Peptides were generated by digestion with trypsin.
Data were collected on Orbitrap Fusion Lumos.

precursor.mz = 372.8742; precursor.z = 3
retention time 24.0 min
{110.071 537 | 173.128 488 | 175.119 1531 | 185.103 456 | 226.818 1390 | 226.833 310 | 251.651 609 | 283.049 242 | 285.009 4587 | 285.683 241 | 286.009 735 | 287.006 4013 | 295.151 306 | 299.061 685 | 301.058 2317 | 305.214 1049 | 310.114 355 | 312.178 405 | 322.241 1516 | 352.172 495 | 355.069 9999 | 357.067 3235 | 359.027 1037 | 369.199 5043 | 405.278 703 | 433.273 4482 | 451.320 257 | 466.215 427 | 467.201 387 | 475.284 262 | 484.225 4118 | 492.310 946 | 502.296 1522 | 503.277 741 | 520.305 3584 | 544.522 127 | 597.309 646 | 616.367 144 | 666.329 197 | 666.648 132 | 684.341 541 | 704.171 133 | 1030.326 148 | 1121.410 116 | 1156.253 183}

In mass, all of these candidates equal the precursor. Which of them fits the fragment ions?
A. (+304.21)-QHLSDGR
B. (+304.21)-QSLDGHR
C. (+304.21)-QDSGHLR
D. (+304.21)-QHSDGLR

B, sequence (+304.21)-QSLDGHR.

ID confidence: 99%
Labelled peaks: y3 369.199, b1 433.273, y4 484.225, b2 520.305, y1 175.119, b2-H2O 502.296, intact tag 305.214, a2 492.310, b2-NH3 503.277, a1 405.278, y5 597.309, y6 684.341, imm H 110.071, y3-NH3 352.172, y3^2 185.103, y4-H2O 466.215, y2 312.178, y4-NH3 467.201, internal-DGH 310.114, y2-NH3 295.151, y6-H2O 666.329, b3-NH3 616.367